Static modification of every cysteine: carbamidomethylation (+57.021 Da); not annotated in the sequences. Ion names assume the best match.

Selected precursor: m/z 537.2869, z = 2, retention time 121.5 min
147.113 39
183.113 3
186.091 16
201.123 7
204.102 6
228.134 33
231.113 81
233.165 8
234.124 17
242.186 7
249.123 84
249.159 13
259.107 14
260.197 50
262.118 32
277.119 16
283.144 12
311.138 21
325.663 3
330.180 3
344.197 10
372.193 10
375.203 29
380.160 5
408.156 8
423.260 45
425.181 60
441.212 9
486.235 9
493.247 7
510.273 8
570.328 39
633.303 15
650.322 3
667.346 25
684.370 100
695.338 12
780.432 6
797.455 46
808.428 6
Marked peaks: 147.113 (y(1) +K); 260.197 (y(2) +L); 423.260 (y(3) +Y); 570.328 (y(4) +F); 684.370 (y(5) +N); 797.455 (y(6) +I); 277.119 (b(2) +EF); 242.186 (y(2)-18); 667.346 (y(5)-17); 780.432 (y(6)-17); 259.107 (b(2)-18); 372.193 (b(3)-18); 486.235 (b(4)-18); 633.303 (b(5)-18); 249.123 (a(2)); 228.134 (IN internal); 234.124 (NF-28 internal); 262.118 (NF internal); 283.144 (FY-28 internal); 311.138 (FY internal); 375.203 (FIN internal); 425.181 (NFY internal)
Possible sequences:
1. EFINFYLK, probability 99%
Modified residues: none; Molecular formula: C54H76N10O13; Mass error: -0.1 ppm; Explained intensity: 77%; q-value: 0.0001; Neutral mass: 1072.559 Da

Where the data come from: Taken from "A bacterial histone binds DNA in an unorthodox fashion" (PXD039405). Sample details: organism: Bdellovibrio bacteriovorus; material: cells; extract: whole cell extract; method: Q Exactive, HCD, 120 min gradient. Proteolysis was carried out with trypsin. Ions fragmented via HCD.